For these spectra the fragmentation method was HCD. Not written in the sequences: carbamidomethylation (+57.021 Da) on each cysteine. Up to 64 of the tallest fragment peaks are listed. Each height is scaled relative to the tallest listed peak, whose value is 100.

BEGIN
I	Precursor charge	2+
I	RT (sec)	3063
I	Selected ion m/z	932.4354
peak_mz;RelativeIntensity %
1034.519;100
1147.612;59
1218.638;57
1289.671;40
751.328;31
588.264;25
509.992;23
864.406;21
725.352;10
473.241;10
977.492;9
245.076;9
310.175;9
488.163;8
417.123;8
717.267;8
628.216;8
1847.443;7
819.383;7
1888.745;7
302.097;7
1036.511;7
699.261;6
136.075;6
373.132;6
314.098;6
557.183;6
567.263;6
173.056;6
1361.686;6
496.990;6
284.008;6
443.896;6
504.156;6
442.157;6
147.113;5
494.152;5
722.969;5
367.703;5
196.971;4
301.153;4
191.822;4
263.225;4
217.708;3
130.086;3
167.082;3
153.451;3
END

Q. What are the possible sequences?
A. GDEDSAAALGLLYDYYK
Estimated probability: 99%

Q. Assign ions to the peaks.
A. y8+ 1034.519, y9+ 1147.612, y10+ 1218.638, y11+ 1289.671, y5+ 751.328, y4+ 588.264, y6+ 864.406, y3+ 473.241, y7+ 977.492, int(DE) 245.076, y2+ 310.175, b4+ 417.123, b8+ 717.267, b7-H2O+ 628.216, b3+ 302.097, b8-H2O+ 699.261, imm Y 136.075, b6-H2O+ 557.183, b2+ 173.056, b5+ 504.156, int(YDY) 442.157, y1+ 147.113, y1-NH3+ 130.086

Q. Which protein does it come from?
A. Grainyhead-like protein 1 homolog (GRHL1, Q9NZI5), residues 53 to 69 (other genes whose proteins hold it: 1).